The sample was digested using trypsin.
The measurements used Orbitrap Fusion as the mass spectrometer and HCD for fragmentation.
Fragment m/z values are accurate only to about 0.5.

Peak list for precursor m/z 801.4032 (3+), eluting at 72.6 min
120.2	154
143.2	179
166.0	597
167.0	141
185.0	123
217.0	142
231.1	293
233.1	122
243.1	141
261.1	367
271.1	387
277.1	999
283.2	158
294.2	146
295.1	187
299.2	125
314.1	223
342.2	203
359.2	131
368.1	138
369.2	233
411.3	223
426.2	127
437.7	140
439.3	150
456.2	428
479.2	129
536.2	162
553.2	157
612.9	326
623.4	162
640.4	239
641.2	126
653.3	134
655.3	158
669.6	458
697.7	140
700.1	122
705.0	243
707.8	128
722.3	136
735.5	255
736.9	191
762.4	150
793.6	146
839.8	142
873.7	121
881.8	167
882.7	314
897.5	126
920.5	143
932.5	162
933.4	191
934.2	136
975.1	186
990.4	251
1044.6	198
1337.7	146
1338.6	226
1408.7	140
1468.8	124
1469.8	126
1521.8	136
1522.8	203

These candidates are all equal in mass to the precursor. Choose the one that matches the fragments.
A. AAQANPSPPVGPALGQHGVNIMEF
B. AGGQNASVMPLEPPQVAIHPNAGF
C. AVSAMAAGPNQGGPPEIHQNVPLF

A, namely AAQANPSPPVGPALGQHGVNIMEF. Count the b and y ions that match: 16 for A, 5 for B and 1 for C.

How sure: 0.99
Peaks accounted for:
- 120.2: imm F
- 143.2: b2+
- 166.0: y1+
- 243.1: a3+
- 271.1: b3+
- 277.1: b6++ or y2-H2O+
- 295.1: y2+
- 342.2: b4+
- 426.2: y3+
- 456.2: b5+
- 536.2: b6-NH3+
- 553.2: b6+
- 640.4: b7+
- 641.2: b7+ isotope
- 653.3: y5+
- 735.5: y14++
- 881.8: y17++
- 932.5: b20++
- 933.4: b10+
- 934.2: b10+ isotope
- 990.4: b11+
- 1469.8: y14+